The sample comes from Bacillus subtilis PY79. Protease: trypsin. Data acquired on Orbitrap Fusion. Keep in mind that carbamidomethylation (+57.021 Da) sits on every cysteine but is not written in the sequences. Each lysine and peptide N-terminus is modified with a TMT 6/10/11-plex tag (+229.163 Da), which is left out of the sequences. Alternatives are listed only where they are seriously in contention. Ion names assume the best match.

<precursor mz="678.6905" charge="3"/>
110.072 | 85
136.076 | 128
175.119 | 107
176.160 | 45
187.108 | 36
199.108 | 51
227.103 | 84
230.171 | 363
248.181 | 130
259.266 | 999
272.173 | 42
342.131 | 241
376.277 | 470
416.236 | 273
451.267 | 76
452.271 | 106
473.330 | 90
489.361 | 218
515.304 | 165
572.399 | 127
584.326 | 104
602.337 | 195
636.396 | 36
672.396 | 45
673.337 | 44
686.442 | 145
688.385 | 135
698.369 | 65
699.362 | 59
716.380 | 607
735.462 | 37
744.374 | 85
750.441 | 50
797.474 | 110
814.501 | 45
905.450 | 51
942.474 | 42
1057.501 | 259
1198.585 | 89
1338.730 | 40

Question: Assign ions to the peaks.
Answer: 376.277: y1 +K; 489.361: y2 +I; 636.396: y3 +M[Oxidation]; 750.441: y4 +N; 416.236: b2 +AD; 515.304: b3 +V; 602.337: b4 +S; 716.380: b5 +N; 942.474: b7 +PE; 1057.501: b8 +D; 572.399: y3-CH4SO; 686.442: y4-CH4SO; 814.501: y5-CH4SO; 584.326: b4-H2O; 698.369: b5-H2O; 688.385: a5; 187.108: VS internal; 199.108: PE-CO internal; 227.103: PE internal; 342.131: PED internal; 230.171: whole tag

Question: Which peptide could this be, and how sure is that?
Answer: ADVSNPEDVQNM[Oxidation]IK
Conf.: firm
Close rivals: nothing close

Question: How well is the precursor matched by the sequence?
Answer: Computed m/z 678.6908, giving -0.4 ppm error.